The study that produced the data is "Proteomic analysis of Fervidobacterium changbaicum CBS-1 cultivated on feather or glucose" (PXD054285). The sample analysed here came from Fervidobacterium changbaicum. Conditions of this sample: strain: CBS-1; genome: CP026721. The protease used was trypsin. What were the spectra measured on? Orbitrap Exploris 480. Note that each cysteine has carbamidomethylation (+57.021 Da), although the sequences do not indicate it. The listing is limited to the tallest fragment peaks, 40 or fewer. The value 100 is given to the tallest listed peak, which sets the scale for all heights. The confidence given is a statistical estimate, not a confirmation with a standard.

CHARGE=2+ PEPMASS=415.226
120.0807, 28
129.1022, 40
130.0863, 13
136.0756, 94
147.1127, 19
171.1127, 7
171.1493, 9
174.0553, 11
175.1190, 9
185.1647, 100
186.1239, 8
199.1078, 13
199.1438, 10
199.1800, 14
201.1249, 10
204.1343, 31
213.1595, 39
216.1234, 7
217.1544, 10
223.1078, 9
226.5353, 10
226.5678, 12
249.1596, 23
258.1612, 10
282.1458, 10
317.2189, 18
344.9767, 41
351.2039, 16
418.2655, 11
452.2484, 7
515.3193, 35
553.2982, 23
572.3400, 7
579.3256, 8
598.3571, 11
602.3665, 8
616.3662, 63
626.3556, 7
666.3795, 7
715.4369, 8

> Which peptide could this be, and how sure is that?
YLTTFGK
Reliability: firm, 99%

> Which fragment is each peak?
- y1 +K, 147.1127
- y2 +G, 204.1343
- y3 +F, 351.2039
- y4 +T, 452.2484
- y5 +T, 553.2982
- y6 +L, 666.3795
- y1-H2O, 129.1022
- y1-NH3, 130.0863
- y2-H2O, 186.1239
- a2, 249.1596
- imm F, 120.0807
- imm Y, 136.0756

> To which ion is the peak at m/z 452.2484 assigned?
What appears at m/z 452.2484 is y4, namely the last 4 residues (TFGK), charge 1+.

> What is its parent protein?
MBL fold metallo-hydrolase (CBS1_10200, A0ABX5QUB6), residues 87 to 93.

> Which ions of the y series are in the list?
y1, y2, y3, y4, y5 and y6.